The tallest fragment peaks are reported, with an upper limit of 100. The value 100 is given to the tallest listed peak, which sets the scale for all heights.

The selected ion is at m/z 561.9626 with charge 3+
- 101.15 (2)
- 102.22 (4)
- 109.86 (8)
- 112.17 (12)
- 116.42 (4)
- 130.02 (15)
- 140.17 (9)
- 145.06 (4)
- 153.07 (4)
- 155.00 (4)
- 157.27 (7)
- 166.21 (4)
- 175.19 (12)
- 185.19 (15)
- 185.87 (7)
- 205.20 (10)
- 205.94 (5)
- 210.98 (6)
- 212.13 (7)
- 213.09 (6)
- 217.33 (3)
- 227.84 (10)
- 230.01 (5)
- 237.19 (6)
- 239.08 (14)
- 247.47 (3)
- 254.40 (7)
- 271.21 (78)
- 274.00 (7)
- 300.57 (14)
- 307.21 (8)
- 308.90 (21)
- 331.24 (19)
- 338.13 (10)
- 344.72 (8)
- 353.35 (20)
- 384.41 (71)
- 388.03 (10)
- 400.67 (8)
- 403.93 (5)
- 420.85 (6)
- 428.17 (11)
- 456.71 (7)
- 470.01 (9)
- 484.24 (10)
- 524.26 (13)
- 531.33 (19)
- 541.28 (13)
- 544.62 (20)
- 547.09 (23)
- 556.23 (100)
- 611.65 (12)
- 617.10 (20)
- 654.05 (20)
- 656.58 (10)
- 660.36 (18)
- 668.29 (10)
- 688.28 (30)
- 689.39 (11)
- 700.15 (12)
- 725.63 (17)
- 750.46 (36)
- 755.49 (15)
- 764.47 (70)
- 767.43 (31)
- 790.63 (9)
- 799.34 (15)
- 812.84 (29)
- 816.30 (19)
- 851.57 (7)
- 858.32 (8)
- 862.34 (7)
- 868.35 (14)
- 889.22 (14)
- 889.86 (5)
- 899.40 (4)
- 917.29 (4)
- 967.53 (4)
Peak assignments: 175.19: y1; 331.24: y2; 166.21: y2^2+; 541.28: y4; 271.21: y4^2+; 767.43: y6; 384.41: y6^2+; 868.35: y7; 764.47: y13^2+; 617.10: b5; 688.28: b6; 344.72: b6^2+; 816.30: b7; 917.29: b8; 524.26: y4-NH3; 338.13: b3-H2O; 899.40: b8-H2O; 668.29: b12-H2O^2+; 755.49: b13^2+ or y13-H2O^2+; 556.23: precursor-H2O^3+; 689.39: b6 isotope
What it could be: {"RQAC[+57.0215]TAQTPEPLRR": "99%"}
Modified residues: carbamidomethylation on C4 | Elemental formula: C68H118N26O22S | Mass error: +1.5 ppm | Matched intensity: 48% | Bonds covered: 8 of 13 | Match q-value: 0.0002 | Observed mass: 1682.866 Da | Order not fixed by the main ion series: Q2-T5, P9-E10, P11-L12

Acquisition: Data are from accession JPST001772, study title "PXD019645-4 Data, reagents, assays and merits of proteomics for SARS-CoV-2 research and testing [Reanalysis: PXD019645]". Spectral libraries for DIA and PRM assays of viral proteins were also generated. Proteins were cut into peptides with trypsin. Acquisition instrument: Orbitrap Fusion Lumos. Fragment tolerance: 0.5 m/z.